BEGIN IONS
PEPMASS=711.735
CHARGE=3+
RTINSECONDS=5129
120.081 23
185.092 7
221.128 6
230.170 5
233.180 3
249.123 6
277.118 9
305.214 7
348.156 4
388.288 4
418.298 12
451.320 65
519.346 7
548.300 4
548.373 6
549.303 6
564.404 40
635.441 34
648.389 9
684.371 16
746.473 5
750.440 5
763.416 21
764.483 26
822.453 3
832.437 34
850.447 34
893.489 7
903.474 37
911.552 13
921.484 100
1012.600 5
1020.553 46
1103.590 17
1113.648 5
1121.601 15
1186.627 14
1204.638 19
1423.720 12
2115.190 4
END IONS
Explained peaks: 451.320 is y1 +K(+304.21), 564.404 is y2 +L, 635.441 is y3 +A, 764.483 is y4 +E, 911.552 is y5 +F, 1012.600 is y6 +T, 1113.648 is y7 +T, 418.298 is b1 +(+304.21)-I, 519.346 is b2 +T, 648.389 is b3 +E, 763.416 is b4 +D, 850.447 is b5 +S, 921.484 is b6 +A, 1020.553 is b7 +V, 1121.601 is b8 +T, 746.473 is y4-H2O, 832.437 is b5-H2O, 903.474 is b6-H2O, 1103.590 is b8-H2O, 1204.638 is b9-H2O, 822.453 is a5, 893.489 is a6, 221.128 is TF-CO internal, 249.123 is TF internal, 277.118 is FE internal, 348.156 is FEA internal, 120.081 is Imm-F, 305.214 is cleaved tag
Best match: (+304.21)-ITEDSAVTTFEALK(+304.21) [secure]
Calculated mass: 2132.1862 Da
Precursor neutral mass: 2132.183 Da
Order taken from the database: none

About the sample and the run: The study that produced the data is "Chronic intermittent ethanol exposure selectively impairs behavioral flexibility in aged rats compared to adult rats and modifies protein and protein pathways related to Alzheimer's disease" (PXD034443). The sample comes from Rattus norvegicus. Sample details: material: hippocampus; time: aged (70 weeks old at start); tmt mix: ethanol gavage and water gavage rats; fraction: 24. The protein sample was treated with trypsin for digestion. The instrument in this experiment was Q Exactive HF.